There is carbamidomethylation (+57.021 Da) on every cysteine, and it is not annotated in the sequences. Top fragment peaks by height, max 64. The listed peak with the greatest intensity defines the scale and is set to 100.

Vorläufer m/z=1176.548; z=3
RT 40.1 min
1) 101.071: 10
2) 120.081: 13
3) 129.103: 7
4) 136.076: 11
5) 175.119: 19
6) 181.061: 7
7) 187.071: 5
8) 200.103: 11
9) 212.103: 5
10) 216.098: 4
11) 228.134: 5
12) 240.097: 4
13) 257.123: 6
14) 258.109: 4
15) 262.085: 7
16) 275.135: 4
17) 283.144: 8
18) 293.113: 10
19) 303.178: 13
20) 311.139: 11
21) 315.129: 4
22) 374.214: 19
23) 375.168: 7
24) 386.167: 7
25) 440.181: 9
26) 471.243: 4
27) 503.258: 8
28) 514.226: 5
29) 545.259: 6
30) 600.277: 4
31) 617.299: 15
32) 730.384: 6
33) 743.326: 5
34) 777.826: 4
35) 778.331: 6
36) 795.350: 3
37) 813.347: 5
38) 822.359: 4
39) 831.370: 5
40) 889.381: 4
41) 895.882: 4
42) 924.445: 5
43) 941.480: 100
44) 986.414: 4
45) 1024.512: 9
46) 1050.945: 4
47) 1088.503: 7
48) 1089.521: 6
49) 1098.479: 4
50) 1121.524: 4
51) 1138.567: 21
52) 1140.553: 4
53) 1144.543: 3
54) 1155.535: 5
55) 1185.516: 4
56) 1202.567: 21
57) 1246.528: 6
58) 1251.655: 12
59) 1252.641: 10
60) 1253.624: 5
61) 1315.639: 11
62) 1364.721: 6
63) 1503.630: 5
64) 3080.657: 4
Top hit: ADAQQNNFNKDQQSAFYEILNM[+15.9949]PNLNEAQR (firm)
Elemental formula: C149H227N45O53S
Calculated mass: 3526.6172 Da
Bond coverage: 15 of 29
Observed mass: 3526.622 Da
Interpreted peaks: 101.071 is immonium Q | 120.081 is immonium F | 136.076 is immonium Y | 175.119 is y1 | 187.071 is b2 | 200.103 is internal AQ | 212.103 is internal PN | 216.098 is internal QS | 228.134 is internal LN | 240.097 is b3-H2O | 257.123 is internal QQ | 258.109 is b3 | 262.085 is internal NM[+15.9949] | 283.144 is internal FY-CO | 293.113 is internal YE | 303.178 is y2 | 311.139 is internal FY | 315.129 is internal DAQ | 374.214 is y3 | 375.168 is internal LNM[+15.9949] | 386.167 is b4 | 440.181 is internal FYE | 471.243 is y8^2+ | 503.258 is y4 | 514.226 is b5 | 600.277 is y5-NH3 | 617.299 is y5 | 730.384 is y6 | 743.326 is b13-NH3^2+ | 795.350 is b14^2+ | 822.359 is b15-NH3^2+ | 889.381 is b8 | 895.882 is b16-NH3^2+ | 924.445 is y8-NH3 | 941.480 is y8 | 1024.512 is y9-CH4SO | 1098.479 is b19-NH3^2+ | 1138.567 is y10-CH4SO | 1202.567 is y10 | 1315.639 is y11 | 1364.721 is y12-CH4SO

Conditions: The protein sample was treated with trypsin for digestion. Acquisition instrument: Q Exactive HF.